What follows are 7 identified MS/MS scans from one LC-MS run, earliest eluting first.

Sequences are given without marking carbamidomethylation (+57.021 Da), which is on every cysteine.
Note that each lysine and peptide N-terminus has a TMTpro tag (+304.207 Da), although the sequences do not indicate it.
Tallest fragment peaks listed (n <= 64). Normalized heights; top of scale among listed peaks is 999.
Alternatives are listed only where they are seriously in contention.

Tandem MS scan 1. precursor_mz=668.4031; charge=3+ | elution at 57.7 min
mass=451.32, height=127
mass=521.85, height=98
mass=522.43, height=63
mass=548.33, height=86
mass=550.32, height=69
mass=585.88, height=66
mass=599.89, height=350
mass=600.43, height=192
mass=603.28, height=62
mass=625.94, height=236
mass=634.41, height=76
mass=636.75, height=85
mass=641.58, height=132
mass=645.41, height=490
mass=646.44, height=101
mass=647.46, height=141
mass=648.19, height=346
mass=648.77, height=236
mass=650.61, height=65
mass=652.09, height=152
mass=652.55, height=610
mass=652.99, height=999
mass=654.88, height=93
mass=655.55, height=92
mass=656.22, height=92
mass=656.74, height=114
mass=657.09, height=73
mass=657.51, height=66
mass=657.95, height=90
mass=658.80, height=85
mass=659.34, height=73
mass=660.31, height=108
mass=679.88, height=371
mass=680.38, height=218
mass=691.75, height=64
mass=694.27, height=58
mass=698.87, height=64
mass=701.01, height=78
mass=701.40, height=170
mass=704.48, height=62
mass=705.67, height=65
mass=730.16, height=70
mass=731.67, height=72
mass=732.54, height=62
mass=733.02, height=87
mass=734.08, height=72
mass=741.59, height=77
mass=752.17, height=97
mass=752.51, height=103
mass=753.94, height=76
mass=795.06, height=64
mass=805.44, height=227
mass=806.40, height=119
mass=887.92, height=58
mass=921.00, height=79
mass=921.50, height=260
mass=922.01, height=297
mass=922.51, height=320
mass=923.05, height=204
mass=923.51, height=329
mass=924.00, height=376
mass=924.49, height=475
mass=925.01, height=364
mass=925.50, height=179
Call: SFKAGVCPPK
Confidence in the match: strong
Explained intensity: 18%
Bond coverage: 7 of 9
Identified fragments: y1 (451.32); b4^2 (521.85); y2 (548.33); b5^2 (550.32); b6^2 (599.89); y3 (645.41); y3 13C (646.44); b7^2 (679.88); y8^2 (733.02); y4 (805.44)

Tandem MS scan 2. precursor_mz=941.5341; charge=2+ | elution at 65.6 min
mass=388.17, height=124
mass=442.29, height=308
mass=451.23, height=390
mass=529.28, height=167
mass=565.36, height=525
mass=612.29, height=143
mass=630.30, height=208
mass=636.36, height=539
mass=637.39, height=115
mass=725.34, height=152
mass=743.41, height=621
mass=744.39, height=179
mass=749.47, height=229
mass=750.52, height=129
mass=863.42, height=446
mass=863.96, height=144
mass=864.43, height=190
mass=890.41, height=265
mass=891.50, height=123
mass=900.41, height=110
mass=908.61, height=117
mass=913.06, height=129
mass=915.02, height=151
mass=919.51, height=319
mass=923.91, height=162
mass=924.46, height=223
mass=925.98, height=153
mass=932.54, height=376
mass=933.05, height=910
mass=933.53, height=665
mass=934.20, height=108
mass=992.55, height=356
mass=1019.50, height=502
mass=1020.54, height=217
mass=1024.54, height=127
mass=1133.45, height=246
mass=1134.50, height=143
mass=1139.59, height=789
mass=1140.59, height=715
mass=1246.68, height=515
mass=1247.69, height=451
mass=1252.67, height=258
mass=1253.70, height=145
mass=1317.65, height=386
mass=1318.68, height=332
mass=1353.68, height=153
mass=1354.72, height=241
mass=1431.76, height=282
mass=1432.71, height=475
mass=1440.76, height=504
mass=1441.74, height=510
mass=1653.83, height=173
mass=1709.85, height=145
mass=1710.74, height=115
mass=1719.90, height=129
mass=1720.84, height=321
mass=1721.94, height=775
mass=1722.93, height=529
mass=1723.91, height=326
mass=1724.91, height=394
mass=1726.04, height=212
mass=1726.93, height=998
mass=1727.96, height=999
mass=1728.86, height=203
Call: HSTIFENLANK
Confidence in the match: very strong
Explained intensity: 54%
Bond coverage: 10 of 10
Identified fragments: b1 (442.29); y1 (451.23); b2 (529.28); y2 (565.36); b3-H2O (612.29); b3 (630.30); y3 (636.36); y3 13C (637.39); b4-H2O (725.34); b4 (743.41); b4 13C (744.39); y4 (749.47); y4 13C (750.52); y5 (863.42); b5 (890.41); b5 13C (891.50); parent-H2O^2 (932.54); y6 (992.55); b6 (1019.50); b6 13C (1020.54); b7 (1133.45); b7 13C (1134.50); y7 (1139.59); y7 13C (1140.59); b8 (1246.68); b8 13C (1247.69); y8 (1252.67); y8 13C (1253.70); b9 (1317.65); b9 13C (1318.68); y9 (1353.68); b10 (1431.76); y10 (1440.76); y10 13C (1441.74)

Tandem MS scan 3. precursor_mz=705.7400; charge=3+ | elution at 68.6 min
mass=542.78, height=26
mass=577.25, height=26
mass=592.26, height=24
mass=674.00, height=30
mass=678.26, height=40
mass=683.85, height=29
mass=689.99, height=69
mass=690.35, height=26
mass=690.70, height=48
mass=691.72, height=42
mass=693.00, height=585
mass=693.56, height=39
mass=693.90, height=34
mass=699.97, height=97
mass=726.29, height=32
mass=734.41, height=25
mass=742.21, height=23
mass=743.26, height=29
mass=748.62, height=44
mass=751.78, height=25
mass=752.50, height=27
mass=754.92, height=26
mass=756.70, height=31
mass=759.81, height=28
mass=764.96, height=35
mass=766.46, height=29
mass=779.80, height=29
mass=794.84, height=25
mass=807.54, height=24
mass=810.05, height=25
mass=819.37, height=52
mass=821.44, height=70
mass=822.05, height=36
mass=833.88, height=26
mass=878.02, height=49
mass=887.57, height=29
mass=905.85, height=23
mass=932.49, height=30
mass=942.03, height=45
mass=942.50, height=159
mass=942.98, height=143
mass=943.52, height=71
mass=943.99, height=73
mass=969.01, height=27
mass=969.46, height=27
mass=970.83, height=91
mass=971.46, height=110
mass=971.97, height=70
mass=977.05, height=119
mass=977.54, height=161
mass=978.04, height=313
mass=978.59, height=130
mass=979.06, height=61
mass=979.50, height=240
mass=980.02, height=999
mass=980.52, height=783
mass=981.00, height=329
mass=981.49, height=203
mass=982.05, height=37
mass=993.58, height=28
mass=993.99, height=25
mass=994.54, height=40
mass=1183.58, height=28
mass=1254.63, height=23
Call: GSQELLNYKLEGR
Confidence in the match: strong
Explained intensity: 8%
Bond coverage: 5 of 12
Identified fragments: b3 (577.25); parent-H2O^3 (699.97); b5 (819.37); b6 (932.49); b11^2 (942.50); b12^2 (971.46); y7 (1183.58)

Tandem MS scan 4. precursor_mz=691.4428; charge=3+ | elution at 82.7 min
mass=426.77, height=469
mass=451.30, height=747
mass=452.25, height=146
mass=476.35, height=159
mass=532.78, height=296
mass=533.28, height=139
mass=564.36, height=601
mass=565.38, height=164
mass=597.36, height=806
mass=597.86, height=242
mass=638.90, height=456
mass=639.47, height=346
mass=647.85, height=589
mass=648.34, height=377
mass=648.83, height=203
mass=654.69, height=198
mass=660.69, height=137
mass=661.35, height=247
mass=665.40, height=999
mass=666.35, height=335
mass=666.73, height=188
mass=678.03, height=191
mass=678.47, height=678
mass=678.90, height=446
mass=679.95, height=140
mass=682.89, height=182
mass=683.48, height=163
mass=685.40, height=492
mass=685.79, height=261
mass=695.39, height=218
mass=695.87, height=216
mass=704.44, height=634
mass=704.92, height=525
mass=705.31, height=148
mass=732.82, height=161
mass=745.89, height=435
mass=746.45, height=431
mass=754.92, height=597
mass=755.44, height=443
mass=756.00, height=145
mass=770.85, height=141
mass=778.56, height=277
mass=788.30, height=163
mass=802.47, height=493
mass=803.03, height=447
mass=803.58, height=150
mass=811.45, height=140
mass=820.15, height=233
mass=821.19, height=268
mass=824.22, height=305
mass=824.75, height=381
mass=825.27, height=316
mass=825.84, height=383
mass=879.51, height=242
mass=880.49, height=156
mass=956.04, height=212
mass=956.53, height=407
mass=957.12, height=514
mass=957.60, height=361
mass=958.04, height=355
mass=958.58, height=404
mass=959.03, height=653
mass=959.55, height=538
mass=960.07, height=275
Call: KDVLETLTIK
Confidence in the match: very strong
Explained intensity: 33%
Bond coverage: 8 of 9
Identified fragments: b2^2 (426.77); y1 (451.30); y1 13C (452.25); b3^2 (476.35); b4^2 (532.78); y2 (564.36); y2 13C (565.38); b5^2 (597.36); b6^2 (647.85); y3 (665.40); y3 13C (666.35); b7^2 (704.44); b8^2 (754.92); y4 (778.56); b9^2 (811.45); y5 (879.51); y5 13C (880.49)

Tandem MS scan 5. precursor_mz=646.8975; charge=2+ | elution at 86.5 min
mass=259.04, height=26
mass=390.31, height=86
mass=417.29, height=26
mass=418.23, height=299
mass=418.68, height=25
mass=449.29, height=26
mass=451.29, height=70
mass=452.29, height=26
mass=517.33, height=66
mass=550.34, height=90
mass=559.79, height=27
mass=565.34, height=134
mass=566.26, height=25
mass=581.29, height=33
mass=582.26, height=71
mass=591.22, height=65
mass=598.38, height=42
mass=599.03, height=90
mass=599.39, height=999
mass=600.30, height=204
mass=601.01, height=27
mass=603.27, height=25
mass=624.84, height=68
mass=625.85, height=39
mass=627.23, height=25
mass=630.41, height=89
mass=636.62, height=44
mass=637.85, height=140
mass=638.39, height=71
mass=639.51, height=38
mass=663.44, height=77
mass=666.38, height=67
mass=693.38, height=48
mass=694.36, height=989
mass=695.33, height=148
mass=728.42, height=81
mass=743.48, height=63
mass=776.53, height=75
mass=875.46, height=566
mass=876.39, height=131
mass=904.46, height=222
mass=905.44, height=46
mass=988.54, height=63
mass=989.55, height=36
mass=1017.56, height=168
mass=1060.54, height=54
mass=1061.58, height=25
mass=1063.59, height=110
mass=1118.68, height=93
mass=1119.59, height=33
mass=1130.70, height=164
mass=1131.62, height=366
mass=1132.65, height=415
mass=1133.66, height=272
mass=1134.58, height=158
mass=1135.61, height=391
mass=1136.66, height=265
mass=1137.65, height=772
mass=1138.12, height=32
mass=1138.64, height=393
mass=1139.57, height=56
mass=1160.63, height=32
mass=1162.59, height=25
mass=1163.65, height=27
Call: LFEPLITR
Confidence in the match: very strong
Explained intensity: 48%
Bond coverage: 6 of 7
Identified fragments: y2-NH3 (259.04); a1 (390.31); b1 (418.23); b2 (565.34); b2 13C (566.26); y5-H2O (581.29); y5-NH3 (582.26); y5 (599.39); y5 13C (600.30); parent-H2O^2 (637.85); a3 (666.38); b3 (694.36); b3 13C (695.33); y6 (728.42); y7 (875.46); y7 13C (876.39); b5 (904.46); b5 13C (905.44); b6 (1017.56); b7 (1118.68); b7 13C (1119.59)

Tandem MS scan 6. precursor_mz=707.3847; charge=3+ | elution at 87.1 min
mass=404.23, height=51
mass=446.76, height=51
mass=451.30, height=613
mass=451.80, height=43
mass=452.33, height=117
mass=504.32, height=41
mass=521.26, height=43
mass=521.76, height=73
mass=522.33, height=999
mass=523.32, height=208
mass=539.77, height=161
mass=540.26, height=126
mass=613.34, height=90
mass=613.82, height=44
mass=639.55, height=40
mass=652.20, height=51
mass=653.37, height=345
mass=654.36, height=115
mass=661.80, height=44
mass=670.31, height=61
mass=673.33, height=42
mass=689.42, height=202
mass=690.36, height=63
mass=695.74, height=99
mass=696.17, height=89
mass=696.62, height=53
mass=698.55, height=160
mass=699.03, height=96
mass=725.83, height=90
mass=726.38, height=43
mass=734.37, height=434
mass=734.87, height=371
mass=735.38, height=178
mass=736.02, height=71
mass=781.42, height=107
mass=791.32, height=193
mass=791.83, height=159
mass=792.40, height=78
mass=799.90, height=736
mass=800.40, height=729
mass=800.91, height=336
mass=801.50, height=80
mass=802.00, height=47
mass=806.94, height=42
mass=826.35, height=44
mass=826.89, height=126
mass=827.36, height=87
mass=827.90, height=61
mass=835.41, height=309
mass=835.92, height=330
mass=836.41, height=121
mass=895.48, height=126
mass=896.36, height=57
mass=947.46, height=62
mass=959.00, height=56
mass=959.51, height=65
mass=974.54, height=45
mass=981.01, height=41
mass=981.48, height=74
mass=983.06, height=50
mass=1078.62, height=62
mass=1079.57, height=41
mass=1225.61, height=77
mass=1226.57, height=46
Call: VATISGNMFNQMAK
Confidence in the match: very strong
Explained intensity: 54%
Bond coverage: 9 of 13
Identified fragments: b1 (404.23); y1 (451.30); y2-H2O (504.32); y6^2 (521.76); y2 (522.33); y2 13C (523.32); b8^2 (539.77); b9^2 (613.34); y3 (653.37); y3 13C (654.36); b10^2 (670.31); b4 (689.42); b4 13C (690.36); b11-H2O^2 or b11-NH3^2 (725.83); b11^2 (734.37); y4 (781.42); b12^2 (799.90); b13-H2O^2 (826.35); b13^2 (835.92); y5 (895.48); y5 13C (896.36); b7 (947.46); b8 (1078.62); b8 13C (1079.57); b9 (1225.61); b9 13C (1226.57)

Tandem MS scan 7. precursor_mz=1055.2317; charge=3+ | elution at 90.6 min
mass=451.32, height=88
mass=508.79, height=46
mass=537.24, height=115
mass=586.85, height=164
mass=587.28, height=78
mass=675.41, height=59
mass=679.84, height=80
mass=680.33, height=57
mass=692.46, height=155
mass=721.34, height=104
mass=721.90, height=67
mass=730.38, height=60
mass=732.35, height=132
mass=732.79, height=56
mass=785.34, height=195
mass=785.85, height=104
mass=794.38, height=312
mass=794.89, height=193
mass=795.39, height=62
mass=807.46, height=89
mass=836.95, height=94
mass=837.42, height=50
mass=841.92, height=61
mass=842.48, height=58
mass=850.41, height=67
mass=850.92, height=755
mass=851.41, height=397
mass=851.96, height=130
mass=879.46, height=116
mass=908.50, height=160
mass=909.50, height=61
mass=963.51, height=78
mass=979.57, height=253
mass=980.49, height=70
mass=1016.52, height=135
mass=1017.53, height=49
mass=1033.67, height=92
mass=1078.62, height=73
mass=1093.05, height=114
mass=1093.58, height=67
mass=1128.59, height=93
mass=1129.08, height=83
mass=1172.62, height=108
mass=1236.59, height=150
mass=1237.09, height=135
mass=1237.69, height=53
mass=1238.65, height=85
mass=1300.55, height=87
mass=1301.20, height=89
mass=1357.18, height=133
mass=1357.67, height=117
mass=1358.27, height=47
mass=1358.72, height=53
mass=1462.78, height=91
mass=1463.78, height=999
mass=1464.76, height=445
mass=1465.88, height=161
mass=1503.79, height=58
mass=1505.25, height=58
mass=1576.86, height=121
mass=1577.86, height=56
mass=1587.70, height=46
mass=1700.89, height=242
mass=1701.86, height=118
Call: SITCIHGVWTQLPQCVATDQLK
Confidence in the match: very strong
Explained intensity: 71%
Bond coverage: 16 of 21
Identified fragments: y1 (451.32); b6^2 (508.79); b7^2 (537.24); b8^2 (586.85); y3-NH3 (675.41); b9^2 (679.84); y3 (692.46); b10^2 (730.38); y10^2 (732.35); b11-H2O^2 (785.34); b11^2 (794.38); y4 (807.46); b12-H2O^2 (841.92); b12^2 (850.92); b5 (879.46); y5 (908.50); y5 13C (909.50); b14^2 (963.51); y6 (979.57); y6 13C (980.49); b6 (1016.52); b6 13C (1017.53); y7 (1078.62); b16^2 (1093.05); b17^2 (1128.59); b8 (1172.62); b19^2 (1236.59); y8 (1238.65); b20^2 (1300.55); b21^2 (1357.18); b9 (1358.72); y10 (1463.78); y10 13C (1464.76); y11 (1576.86); y11 13C (1577.86); b11 (1587.70); b12 (1700.89); b12 13C (1701.86)

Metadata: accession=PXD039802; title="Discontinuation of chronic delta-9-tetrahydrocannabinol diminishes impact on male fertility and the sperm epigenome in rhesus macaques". The analysed material came from Macaca mulatta. Recorded for this sample: run type: fraction series; material: seminal fluid; mixed conditions: pre-THC, moderate THC, heavy THC and post-discontinuation samples plus pooled reference. Protease for the digest: trypsin. The mass spectrometer was Orbitrap Fusion. Fragments were measured at unit resolution, so match them within 0.5 m/z.